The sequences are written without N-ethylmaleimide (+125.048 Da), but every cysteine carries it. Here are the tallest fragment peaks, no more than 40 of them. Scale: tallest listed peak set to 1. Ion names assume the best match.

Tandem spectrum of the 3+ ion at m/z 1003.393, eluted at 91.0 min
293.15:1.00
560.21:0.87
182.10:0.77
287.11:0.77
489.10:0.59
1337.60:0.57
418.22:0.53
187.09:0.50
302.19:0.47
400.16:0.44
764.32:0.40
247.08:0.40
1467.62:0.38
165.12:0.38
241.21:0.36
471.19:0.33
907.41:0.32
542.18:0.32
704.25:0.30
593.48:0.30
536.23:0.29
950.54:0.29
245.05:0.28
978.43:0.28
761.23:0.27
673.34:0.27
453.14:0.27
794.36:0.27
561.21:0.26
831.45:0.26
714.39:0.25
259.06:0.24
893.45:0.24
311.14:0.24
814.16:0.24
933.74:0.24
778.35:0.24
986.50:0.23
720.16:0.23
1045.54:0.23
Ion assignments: y1 = 182.10 | y2 = 311.14 | b2 = 287.11 | b3 = 418.22 | b4 = 489.10 | b4++ = 245.05 | b5 = 560.21 | b6 = 673.34 | b9 = 1045.54 | b11 = 1337.60 | y2-H2O = 293.15 | b3-H2O = 400.16 | b4-H2O = 471.19 | b5-H2O = 542.18 | a2 = 259.06 | b5 iso1 = 561.21
Rank 1: [Acetyl]-EDMAALEKDYEEVGADSADGEDEGEEY
Estimated probability: 40%
Alternatives: none in contention
Neutral mass: 3007.157 Da

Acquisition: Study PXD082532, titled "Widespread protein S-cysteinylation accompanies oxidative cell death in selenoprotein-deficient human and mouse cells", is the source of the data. Organisms in this study: Homo sapiens and Mus musculus. Experimental condition: extract: in-gel tryptic digest. Digestion enzyme: trypsin. Fragmentation: HCD; instrument: Orbitrap Fusion Lumos. Expect fragment mass errors of up to 0.5 m/z.